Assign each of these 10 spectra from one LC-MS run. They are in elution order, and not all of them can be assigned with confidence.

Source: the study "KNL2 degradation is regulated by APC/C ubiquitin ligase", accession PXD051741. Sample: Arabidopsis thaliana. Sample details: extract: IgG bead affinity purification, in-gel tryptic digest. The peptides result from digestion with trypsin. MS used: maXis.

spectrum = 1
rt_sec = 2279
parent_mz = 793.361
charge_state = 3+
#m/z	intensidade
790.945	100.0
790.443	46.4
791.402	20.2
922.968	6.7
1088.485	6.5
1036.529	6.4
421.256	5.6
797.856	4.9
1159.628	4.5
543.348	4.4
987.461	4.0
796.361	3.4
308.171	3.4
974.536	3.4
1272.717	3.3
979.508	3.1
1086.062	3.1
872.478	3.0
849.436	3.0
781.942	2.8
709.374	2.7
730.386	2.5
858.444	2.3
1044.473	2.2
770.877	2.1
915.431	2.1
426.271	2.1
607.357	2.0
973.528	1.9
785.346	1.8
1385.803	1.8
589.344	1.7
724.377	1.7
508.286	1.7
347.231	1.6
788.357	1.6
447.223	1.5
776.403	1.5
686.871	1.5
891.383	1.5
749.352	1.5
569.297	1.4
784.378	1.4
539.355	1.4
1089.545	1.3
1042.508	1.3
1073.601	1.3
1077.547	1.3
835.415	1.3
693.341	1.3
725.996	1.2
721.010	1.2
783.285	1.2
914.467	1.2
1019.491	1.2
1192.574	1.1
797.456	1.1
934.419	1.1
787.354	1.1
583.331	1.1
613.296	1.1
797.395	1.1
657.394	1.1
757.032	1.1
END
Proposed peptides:
#1 MASDGSC[+57.0215]QGVIALNM[+15.9949]EDGTLHR (70%)
Fragment matches: y5 = 583.331; y12++ = 693.341; y20+++ = 725.996; precursor-H2O+++ = 787.354; y15++ = 835.415; y16++ = 915.431; y18++ = 987.461; y9 = 1088.485

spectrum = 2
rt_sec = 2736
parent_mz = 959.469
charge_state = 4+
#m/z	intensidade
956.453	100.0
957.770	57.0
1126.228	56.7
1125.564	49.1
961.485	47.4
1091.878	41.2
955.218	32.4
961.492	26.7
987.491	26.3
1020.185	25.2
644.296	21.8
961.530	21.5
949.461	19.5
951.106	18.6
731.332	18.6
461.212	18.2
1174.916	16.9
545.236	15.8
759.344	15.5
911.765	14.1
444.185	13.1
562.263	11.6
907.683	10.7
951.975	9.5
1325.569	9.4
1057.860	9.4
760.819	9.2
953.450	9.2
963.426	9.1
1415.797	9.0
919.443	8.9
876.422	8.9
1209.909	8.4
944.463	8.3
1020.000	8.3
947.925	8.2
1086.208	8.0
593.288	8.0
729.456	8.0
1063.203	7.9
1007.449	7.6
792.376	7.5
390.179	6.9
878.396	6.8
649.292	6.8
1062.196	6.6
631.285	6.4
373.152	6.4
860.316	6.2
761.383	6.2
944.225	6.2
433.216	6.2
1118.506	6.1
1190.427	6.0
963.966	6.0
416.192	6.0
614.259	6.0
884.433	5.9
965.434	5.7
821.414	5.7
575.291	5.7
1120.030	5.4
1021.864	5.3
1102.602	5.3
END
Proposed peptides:
#1 GAANFTSQVIIM[+15.9949]NHPGQIGN[+0.9840]GYAPVLDC[+57.0215]HTSHIAVK (35%)
#2 GAANFTSQVIIM[+15.9949]N[+0.9840]HPGQIGNGYAPVLDC[+57.0215]HTSHIAVK (5%)
Too few site-determining ions to place the modification firmly.
Fragment matches, assuming the first: b5-NH3 = 444.185; b5 = 461.212; b6-NH3 = 545.236; b6 = 562.263; b7-H2O = 631.285; b7 = 649.292; b8-H2O = 759.344; b9 = 876.422; y16++ = 884.433; y25+++ = 911.765; y26+++ = 949.461; precursor-NH3++++ = 955.218; y28+++ = 1020.185; y30+++ = 1091.878; b11 = 1102.602; y31+++ = 1125.564

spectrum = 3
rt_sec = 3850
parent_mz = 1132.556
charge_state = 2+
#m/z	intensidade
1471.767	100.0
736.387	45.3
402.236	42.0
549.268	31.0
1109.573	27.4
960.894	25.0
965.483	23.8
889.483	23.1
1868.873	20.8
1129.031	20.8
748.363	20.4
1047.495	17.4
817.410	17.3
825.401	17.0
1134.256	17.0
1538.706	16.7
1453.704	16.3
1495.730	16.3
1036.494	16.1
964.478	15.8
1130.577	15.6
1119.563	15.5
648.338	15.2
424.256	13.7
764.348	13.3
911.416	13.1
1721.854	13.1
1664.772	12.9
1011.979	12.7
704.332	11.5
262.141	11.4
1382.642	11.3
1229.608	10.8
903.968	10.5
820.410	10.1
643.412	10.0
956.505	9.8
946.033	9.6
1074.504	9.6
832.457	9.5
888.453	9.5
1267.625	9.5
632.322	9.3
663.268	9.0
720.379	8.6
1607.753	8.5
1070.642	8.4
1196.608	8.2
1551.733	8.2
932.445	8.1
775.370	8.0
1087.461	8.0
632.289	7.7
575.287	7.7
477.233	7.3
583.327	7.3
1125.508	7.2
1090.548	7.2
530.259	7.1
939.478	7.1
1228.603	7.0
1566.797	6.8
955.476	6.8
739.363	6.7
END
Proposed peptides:
#1 AVASISAGN[+0.9840]DDLIGSM[+15.9949]IADAIDK (70%)
Fragment matches: y2 = 262.141; b5-H2O = 424.256; y11++ = 575.287; y6 = 632.322; y20++ = 1011.979; y10 = 1036.494; y21++ = 1047.495; b13 = 1228.603; b14-H2O = 1267.625; y15 = 1607.753; y16 = 1664.772

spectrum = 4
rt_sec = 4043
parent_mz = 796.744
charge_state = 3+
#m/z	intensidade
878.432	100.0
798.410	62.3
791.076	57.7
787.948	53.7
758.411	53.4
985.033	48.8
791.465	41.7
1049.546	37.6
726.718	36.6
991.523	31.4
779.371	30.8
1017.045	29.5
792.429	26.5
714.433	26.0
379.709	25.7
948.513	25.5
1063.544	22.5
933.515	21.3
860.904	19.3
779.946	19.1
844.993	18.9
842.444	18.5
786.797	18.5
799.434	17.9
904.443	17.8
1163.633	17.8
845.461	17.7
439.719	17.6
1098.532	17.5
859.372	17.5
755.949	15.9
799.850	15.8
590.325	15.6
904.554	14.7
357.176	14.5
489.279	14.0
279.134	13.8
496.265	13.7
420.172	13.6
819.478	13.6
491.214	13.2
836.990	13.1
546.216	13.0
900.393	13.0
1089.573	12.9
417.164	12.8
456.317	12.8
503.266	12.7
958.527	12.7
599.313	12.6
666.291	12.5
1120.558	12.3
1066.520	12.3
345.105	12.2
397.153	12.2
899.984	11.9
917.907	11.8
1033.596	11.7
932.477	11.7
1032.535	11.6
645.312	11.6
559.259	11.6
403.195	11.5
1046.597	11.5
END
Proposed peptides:
#1 [+42.0106]-TFEATNVFEHLVSIGVKPDSR (35%)
Fragment matches: y7++ = 379.709; b3 = 420.172; b4 = 491.214; y7 = 758.411; precursor-NH3+++ = 791.076; y14++ = 792.429; y9 = 958.527; y18++ = 985.033; y19++ = 1049.546

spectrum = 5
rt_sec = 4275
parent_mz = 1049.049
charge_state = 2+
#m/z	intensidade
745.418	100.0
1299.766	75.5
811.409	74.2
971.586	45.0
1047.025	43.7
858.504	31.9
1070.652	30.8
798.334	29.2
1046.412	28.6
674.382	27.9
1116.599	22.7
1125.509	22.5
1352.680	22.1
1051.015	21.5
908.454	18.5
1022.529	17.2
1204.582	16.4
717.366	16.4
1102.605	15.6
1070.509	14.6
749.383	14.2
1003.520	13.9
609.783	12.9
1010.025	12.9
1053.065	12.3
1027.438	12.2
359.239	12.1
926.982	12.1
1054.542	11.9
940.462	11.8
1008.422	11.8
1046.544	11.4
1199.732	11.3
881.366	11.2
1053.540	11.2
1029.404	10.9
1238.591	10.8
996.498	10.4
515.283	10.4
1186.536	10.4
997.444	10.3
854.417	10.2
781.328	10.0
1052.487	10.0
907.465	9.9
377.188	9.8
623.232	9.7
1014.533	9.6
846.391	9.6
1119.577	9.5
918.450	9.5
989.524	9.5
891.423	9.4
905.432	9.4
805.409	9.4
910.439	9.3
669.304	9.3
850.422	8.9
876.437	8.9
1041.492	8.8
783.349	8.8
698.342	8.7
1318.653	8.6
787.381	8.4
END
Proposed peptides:
#1 EFKEC[+47.9847]LTQVLIATDVIAR (35%)
Fragment matches: y3 = 359.239; y6 = 674.382; y7 = 745.418; b6 = 798.334; y8 = 858.504; b7-H2O = 881.366; y9 = 971.586; b8 = 1027.438; y10 = 1070.652; y12 = 1299.766; b11 = 1352.680

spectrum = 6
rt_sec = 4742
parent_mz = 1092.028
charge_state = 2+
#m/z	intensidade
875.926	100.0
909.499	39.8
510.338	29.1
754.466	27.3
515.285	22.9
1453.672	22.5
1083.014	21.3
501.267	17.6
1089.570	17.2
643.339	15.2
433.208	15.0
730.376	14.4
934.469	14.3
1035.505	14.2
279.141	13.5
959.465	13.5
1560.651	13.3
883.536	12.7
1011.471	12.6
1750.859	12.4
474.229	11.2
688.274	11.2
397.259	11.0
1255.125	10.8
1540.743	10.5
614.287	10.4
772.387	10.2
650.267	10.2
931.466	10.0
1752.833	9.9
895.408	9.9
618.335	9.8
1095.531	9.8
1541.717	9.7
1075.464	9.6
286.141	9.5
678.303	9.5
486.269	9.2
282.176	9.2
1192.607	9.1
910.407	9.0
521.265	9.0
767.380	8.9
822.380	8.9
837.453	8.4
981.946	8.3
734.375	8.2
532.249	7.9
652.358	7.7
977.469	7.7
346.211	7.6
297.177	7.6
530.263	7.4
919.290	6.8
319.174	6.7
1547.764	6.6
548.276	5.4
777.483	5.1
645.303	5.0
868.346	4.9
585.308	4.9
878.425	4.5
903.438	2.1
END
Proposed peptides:
#1 DLGFPLSGFTC[+47.9847]DQMLLLHK (85%)
Fragment matches: b3 = 286.141; y3 = 397.259; b4 = 433.208; y4 = 510.338; b5 = 530.263; b6 = 643.339; b7 = 730.376; y6 = 754.466; y15++ = 875.926; b9 = 934.469; b10 = 1035.505; precursor-H2O++ = 1083.014; y12 = 1453.672; y13 = 1540.743; b14 = 1560.651; y15 = 1750.859

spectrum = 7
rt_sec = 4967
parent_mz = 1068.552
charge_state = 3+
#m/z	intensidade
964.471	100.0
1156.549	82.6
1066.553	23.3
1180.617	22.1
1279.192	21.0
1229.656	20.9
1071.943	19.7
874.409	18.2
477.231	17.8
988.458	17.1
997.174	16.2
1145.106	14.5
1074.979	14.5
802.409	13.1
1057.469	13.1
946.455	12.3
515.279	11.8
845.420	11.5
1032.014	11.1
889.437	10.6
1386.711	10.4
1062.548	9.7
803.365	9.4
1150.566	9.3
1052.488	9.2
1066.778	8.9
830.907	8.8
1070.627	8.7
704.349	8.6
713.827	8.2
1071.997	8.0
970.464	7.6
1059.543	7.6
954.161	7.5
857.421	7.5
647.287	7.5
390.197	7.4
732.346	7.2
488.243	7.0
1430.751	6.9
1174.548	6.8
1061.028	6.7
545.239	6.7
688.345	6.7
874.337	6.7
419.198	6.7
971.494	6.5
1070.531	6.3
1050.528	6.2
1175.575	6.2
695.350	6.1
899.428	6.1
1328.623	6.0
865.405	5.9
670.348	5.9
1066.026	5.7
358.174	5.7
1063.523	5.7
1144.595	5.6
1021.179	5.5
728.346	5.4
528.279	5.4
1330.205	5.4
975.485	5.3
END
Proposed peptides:
#1 TLESN[+0.9840]TVVAGGGAVESALSVYLEHLATTLGSR (50%)
Fragment matches: b6 = 647.287; b7-H2O = 728.346; b8 = 845.420; b9-NH3 = 899.428; y29+++ = 954.161; y30+++ = 997.174; precursor-H2O+++ = 1062.548; y10-H2O = 1066.553; y23++ = 1144.595; y23++ iso1 = 1145.106; y11-NH3 = 1180.617; y25++ = 1229.656; y26++ = 1279.192; b28++ = 1386.711; y29++ = 1430.751

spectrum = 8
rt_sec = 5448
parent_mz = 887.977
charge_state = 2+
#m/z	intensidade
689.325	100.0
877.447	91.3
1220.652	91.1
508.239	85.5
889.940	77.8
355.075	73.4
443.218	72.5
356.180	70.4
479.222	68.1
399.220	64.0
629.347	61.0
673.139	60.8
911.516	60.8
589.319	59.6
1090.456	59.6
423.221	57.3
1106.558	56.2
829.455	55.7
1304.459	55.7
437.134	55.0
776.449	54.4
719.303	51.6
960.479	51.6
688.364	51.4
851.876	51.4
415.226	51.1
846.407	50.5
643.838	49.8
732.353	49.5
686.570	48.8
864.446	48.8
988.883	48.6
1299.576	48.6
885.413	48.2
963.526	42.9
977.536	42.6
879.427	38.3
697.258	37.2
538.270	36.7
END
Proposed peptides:
#1 [+26.0157]-TLDSLLELQEALFEK (40%)
Fragment matches: b3 = 356.180; y3 = 423.221; b4 = 443.218; y7 = 864.446; b8 = 911.516; y8 = 977.536; y9 = 1106.558

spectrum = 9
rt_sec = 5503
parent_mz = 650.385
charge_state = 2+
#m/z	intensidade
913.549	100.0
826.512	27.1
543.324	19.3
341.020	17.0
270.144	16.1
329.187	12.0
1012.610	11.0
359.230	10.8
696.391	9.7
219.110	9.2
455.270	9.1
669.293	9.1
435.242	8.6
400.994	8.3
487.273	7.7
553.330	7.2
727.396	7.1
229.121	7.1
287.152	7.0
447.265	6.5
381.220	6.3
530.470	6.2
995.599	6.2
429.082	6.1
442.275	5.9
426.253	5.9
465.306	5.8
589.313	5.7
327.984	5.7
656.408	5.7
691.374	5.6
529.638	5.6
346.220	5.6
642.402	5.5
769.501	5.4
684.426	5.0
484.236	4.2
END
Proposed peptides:
#1 SSLVSGLLTIGPR (99%)
Fragment matches: b3-H2O = 270.144; y3 = 329.187; y4 = 442.275; y5 = 543.324; y6 = 656.408; y7 = 769.501; y8 = 826.512; y9 = 913.549; y10-NH3 = 995.599; y10 = 1012.610

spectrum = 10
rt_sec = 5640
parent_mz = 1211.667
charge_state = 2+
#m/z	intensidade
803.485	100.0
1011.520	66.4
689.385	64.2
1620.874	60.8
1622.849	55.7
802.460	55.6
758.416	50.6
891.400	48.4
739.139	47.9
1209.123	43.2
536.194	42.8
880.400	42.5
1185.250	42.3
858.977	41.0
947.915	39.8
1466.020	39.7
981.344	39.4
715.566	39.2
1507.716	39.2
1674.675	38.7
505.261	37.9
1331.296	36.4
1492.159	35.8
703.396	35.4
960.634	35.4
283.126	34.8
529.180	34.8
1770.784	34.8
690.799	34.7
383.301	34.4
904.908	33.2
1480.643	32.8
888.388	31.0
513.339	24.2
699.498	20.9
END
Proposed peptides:
#1 LAIIEYVPLLASQLGIGFFDDK (35%)
Fragment matches: b6 = 703.396; b7 = 802.460; y9 = 1011.520; y15 = 1620.874